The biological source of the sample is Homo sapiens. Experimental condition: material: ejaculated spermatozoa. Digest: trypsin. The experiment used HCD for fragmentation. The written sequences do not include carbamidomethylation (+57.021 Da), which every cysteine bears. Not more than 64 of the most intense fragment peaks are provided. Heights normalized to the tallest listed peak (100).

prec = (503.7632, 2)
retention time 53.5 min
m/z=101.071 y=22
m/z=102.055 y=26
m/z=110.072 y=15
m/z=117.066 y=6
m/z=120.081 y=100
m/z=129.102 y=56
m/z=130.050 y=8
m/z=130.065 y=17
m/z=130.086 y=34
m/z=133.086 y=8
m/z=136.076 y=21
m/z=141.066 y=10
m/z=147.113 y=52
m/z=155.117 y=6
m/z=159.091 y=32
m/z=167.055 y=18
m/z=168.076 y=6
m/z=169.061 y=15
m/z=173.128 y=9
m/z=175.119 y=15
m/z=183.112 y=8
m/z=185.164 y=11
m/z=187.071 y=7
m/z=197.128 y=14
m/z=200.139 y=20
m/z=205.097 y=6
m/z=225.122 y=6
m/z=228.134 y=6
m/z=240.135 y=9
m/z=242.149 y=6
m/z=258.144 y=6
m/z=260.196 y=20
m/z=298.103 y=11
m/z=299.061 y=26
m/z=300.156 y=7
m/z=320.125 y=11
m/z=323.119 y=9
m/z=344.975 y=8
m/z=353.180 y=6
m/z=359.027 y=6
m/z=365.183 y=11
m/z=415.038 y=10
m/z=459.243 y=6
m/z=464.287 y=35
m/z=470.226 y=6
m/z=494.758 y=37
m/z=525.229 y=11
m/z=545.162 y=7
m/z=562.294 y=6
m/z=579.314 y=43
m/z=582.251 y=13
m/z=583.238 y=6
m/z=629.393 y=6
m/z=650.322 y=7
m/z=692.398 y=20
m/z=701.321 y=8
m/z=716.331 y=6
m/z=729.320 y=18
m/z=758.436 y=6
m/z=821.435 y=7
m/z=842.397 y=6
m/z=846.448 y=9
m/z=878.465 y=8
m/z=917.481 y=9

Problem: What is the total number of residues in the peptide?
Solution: Residue count: 9.

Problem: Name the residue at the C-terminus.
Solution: Residue: lysine (K).

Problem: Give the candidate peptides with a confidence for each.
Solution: QGELDGFLK
Match probability: 99%

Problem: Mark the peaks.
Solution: a1 at 101.071 | immonium E at 102.055 | immonium F at 120.081 | y1-H2O at 129.102 | y1-NH3 at 130.086 | y1 at 147.113 | b2-H2O at 168.076 | b2-NH3 at 169.061 | int. GE at 187.071 | int. GF at 205.097 | y2 at 260.196 | b3-NH3 at 298.103 | int. GEL at 300.156 | int. DGF at 320.125 | y4 at 464.287 | p-H2O++ at 494.758 | b5-H2O at 525.229 | y5 at 579.314 | b6-H2O at 582.251 | b6-NH3 at 583.238 | y6 at 692.398 | b7-H2O at 729.320 | y7 at 821.435 | b8-H2O at 842.397 | y8 at 878.465

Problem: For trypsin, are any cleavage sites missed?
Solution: No missed sites.

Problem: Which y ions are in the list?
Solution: y1, y2, y4, y5, y6, y7 and y8.